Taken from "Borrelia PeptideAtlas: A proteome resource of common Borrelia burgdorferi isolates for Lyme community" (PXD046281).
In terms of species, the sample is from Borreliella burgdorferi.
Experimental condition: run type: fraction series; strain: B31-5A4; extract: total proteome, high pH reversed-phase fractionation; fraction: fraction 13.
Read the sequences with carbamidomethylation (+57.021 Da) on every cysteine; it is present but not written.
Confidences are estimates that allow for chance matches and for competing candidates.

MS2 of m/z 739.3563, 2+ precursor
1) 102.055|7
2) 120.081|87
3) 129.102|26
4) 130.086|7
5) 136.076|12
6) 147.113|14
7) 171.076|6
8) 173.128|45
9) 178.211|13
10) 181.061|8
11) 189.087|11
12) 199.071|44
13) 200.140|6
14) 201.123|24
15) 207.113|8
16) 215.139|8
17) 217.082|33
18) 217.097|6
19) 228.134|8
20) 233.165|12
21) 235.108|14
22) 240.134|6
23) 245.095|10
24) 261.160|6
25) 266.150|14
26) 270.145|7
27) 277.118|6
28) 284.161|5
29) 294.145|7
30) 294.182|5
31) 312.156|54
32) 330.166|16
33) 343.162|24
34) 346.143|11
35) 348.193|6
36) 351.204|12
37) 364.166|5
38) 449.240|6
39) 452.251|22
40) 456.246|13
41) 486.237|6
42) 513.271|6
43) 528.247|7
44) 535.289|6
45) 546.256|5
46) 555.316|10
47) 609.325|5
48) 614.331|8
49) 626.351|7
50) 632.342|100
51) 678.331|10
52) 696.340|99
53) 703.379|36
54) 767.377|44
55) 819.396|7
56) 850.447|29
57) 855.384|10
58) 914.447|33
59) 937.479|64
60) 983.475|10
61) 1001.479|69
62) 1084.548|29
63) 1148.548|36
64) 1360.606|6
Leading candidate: ESLFSFAPM[+15.9949]TGFK
Estimated probability: 99%
Modified residues: oxidation on M9; Formula: C69H100N14O20S; Calculated monoisotopic mass: 1476.6959 Da; Matched intensity: 82%; Bonds covered: 10 of 12; Precursor neutral mass: 1476.698 Da; Residues whose order the peaks leave open: E1-S2, P8-M9
Annotated peaks: a1 = 102.055, imm. F = 120.081, y1-H2O = 129.102, y1-NH3 = 130.086, y1 = 147.113, int(SL-CO) = 173.128, a2 = 189.087, b2-H2O = 199.071, int(SL) = 201.123, int(FS-CO) = 207.113, b2 = 217.082, int(PM[+15.9949]-CO) = 217.097, int(LF-CO) = 233.165, int(FS) = 235.108, int(PM[+15.9949]) = 245.095, int(LF) = 261.160, y2 = 294.182, b3-H2O = 312.156, b3 = 330.166, int(PM[+15.9949]T) = 346.143, int(SLF) = 348.193, y3 = 351.204, y4 = 452.251, y5-CH4SO = 535.289, b5-H2O = 546.256, y6-CH4SO = 632.342, y6-H2O = 678.331, y6 = 696.340, y7-CH4SO = 703.379, y7 = 767.377, y8-CH4SO = 850.447, y8 = 914.447, y9-CH4SO = 937.479, y9-H2O = 983.475, y9 = 1001.479, y10-CH4SO = 1084.548, y10 = 1148.548